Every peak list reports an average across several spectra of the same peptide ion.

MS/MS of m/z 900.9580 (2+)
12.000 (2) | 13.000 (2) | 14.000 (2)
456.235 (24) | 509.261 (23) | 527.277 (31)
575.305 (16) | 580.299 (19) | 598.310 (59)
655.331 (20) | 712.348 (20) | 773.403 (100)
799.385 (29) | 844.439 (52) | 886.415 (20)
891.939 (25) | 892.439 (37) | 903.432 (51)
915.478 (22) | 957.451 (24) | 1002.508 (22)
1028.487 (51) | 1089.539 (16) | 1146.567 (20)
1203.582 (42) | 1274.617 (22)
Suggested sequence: PLSASAAGGSSAAPTGATAAGK
Probability correct: 90%
Monoisotopic mass: 1799.9014 Da
Share of listed intensity explained: 93%
Backbone bonds with an ion: 10 of 21
Order not shown by the fragments: P1-S5, P14-T15, G16-K22
Marked peaks:
456.235 b5
509.261 b6-H2O
527.277 b6
575.305 y7
580.299 b7-H2O
598.310 b7
655.331 b8
712.348 b9
773.403 y9
799.385 b10
844.439 y10
886.415 b11
891.939 precursor-H2O^2
892.439 precursor-NH3^2
915.478 y11
957.451 b12
1002.508 y12
1028.487 b13
1089.539 y13
1146.567 y14
1203.582 y15
1274.617 y16

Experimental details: The analysed material came from Zea mays. Fragmentation mode: CID.